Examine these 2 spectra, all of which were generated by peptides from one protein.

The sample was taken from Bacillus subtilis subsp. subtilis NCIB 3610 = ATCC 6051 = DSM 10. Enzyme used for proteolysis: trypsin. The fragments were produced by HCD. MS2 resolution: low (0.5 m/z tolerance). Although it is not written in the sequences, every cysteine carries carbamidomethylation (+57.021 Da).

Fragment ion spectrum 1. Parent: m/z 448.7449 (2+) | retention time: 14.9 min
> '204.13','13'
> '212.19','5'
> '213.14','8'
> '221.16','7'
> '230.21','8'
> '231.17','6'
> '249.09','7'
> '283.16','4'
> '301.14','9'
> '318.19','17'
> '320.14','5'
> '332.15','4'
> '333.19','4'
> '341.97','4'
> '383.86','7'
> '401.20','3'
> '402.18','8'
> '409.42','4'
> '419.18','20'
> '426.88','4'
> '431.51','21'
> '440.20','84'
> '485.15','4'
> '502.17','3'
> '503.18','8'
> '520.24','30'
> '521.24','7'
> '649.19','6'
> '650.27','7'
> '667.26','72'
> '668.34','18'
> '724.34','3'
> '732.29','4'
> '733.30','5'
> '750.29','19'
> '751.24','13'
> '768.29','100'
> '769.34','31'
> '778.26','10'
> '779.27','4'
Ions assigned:
y2	204.13
y3	318.19
y4	419.18
y5	520.24
y6	667.26
y7	768.29
b2	230.21
b7	750.29
y3-NH3	301.14
y4-H2O	401.20
y4-NH3	402.18
y5-H2O	502.17
y5-NH3	503.18
y6-NH3	650.27
b2-H2O	212.19
b2-NH3	213.14
b7-H2O	732.29
b7-NH3	733.30
y5 iso1	521.24
y6 iso1	668.34
y7 iso1	769.34
Hits: {"KTFTTNGK": 0.99}

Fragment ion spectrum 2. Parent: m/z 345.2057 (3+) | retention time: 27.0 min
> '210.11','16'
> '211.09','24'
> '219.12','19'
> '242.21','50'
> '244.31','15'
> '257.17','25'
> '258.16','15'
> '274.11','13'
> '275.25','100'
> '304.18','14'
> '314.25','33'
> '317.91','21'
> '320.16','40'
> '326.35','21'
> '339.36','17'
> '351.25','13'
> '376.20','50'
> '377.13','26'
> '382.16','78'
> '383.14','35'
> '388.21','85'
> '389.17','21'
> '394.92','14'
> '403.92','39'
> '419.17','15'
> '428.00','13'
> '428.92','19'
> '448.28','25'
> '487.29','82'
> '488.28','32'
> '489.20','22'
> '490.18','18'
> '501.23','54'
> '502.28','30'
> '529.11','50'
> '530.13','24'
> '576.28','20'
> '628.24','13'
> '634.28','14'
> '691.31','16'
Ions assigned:
y2	275.25
y3	388.21
y4	487.29
y4^2	244.31
y5	634.28
y5^2	317.91
y6	691.31
y7^2	403.92
b5^2	274.11
y2-H2O	257.17
b2-H2O	210.11
b2-NH3	211.09
p-H2O^3	339.36
y3 iso1	389.17
y4 iso1	488.28
Hits: {"QVDGFVIKK": 0.99}

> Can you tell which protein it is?
Aconitate hydratase A (citB, P09339).

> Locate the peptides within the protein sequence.
KTFTTNGK (17-24), QVDGFVIKK (59-67).

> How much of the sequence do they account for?
Sequence coverage: 17/909 residues, 2%.